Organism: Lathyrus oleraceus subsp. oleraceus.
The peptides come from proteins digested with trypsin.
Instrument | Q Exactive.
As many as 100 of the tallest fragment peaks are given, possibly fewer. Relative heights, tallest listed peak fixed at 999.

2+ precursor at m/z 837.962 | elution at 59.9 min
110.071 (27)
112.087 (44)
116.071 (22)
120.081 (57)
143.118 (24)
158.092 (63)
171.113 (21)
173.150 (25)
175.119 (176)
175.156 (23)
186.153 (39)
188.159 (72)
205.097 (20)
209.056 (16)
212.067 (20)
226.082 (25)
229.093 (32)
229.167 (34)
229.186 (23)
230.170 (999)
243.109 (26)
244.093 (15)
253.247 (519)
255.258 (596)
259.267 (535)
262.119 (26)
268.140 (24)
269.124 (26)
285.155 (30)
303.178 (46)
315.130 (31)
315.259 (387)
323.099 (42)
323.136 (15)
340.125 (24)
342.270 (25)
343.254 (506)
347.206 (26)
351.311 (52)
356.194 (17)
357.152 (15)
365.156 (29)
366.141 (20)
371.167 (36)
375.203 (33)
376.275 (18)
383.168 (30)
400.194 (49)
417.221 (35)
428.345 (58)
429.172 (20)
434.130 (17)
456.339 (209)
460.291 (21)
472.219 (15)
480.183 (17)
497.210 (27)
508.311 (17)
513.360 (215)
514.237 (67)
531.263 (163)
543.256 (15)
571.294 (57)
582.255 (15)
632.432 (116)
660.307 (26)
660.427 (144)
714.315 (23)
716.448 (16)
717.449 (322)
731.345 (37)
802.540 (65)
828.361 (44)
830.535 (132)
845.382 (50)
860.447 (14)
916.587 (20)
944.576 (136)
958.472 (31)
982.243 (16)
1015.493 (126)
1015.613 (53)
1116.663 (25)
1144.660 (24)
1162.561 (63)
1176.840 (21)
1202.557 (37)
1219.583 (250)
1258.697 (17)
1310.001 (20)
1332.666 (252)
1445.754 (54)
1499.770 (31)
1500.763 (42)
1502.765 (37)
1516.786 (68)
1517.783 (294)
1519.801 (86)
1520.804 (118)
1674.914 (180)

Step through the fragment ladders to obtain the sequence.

The neutral mass is 1673.909 Da for the 2+ precursor at m/z 837.962.

y ions: C-terminus first, starting mass water plus a proton (19.018):
y1 175.119: +156.101 = R
y2 303.178: +128.059 = Q
y3 417.221: +114.043 = N
y4 531.263: +114.042 = N
y5 660.307: +129.044 = E
y6 731.345: +71.038 = A
y7 845.382: +114.037 = N
y8 958.472: +113.090 = L/I
y9 1015.493: +57.021 = G
y10 1162.561: +147.068 = F
y11 1219.583: +57.022 = G
y12 1332.666: +113.083 = L/I
Remainder from the last y ion to MH+: 342.25 = L/I with the terminal +229.16

b ladder from the N-terminus, baseline proton = 1.007:
b1 343.254: +342.247 = L/I with the terminal +229.16
b2 456.339: +113.085 = L/I
b3 513.360: +57.021 = G
b4 660.427: +147.067 = F
b5 717.449: +57.022 = G
b6 830.535: +113.086 = L/I
b7 944.576: +114.041 = N
b8 1015.613: +71.037 = A
b9 1144.660: +129.047 = E
b10 1258.697: +114.037 = N
Gap between the last b ion and the whole peptide (MH+, less water): 398.21 = an unread stretch

Sequence matched: (tmt)-LLGFGINAENNQR (theoretical mass 1673.905 Da). Note that the steps do not separate L from I.

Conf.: near certain
Peak assignments: 112.09 -> R-NH3 immonium | 120.08 -> F immonium | 143.12 -> int. LG-CO | 158.09 -> y1-NH3 | 171.11 -> int. LG | 175.12 -> y1 | 205.10 -> int. GF | 226.08 -> int. EN-H2O | 229.09 -> int. NN | 230.17 -> cleaved tag | 243.11 -> int. NQ | 244.09 -> int. EN | 262.12 -> int. GFG | 285.16 -> int. GIN | 303.18 -> y2 | 315.13 -> int. NAE | 315.26 -> a1 | 343.25 -> b1 | 356.19 -> int. GINA | 357.15 -> int. NNQ | 375.20 -> int. LGFG | 400.19 -> y3-NH3 | 417.22 -> y3 | 428.35 -> a2 | 429.17 -> int. NAEN | 456.34 -> b2 | 513.36 -> b3 | 514.24 -> y4-NH3 | 531.26 -> y4 | 632.43 -> a4 | 660.31 -> y5 | 660.43 -> b4 | 714.32 -> y6-NH3 | 717.45 -> b5 | 731.35 -> y6 | 802.54 -> a6 | 828.36 -> y7-NH3 | 830.54 -> b6 | 845.38 -> y7 | 916.59 -> a7 | 944.58 -> b7 | 958.47 -> y8 | 1015.49 -> y9 | 1015.61 -> b8 | 1116.66 -> a9 | 1144.66 -> b9 | 1162.56 -> y10 | 1202.56 -> y11-NH3 | 1219.58 -> y11 | 1258.70 -> b10 | 1332.67 -> y12 | 1674.91 -> p